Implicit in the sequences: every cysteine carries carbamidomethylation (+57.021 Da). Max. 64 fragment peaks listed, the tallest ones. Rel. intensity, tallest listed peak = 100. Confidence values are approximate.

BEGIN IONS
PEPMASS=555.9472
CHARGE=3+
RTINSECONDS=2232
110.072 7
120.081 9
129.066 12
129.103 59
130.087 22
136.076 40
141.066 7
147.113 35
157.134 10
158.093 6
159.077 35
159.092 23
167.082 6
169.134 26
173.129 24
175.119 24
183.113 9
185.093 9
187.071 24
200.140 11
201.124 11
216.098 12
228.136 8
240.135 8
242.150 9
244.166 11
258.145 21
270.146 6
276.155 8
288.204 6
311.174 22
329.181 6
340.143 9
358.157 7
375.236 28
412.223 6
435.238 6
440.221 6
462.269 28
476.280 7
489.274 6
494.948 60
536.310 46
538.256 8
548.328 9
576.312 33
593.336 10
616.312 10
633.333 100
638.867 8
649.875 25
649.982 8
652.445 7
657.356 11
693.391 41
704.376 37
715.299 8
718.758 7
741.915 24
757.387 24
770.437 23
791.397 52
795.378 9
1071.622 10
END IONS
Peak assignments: 175.119 y1, 288.204 y2, 375.236 y3, 462.269 y4, 576.312 y5, 633.333 y6, 704.376 y7, 791.397 y8, 129.066 b2, 216.098 b3, 329.181 b4, 657.356 b7, 158.093 y1-NH3, 616.312 y6-NH3, 311.174 b4-H2O, 240.135 int(GSL-H2O), 258.145 int(GSL)
Top candidate: AGSLQLSSMSAGNSSLR
Posterior probability: 0.99
Other possibilities: nothing close
Mods: none | Formula: C66H116N22O26S | Monoisotopic mass: 1664.8152 Da | Mass error: +2.8 ppm | From protein: Cordon-bleu protein-like 1 (COBLL1, Q53SF7) | Taxon: Homo sapiens | Stretches of unproven order: A1-G2, Q5-S7, S8-M9

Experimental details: The origin of the sample is Homo sapiens. The proteins were cleaved with trypsin. Fragmentation: HCD.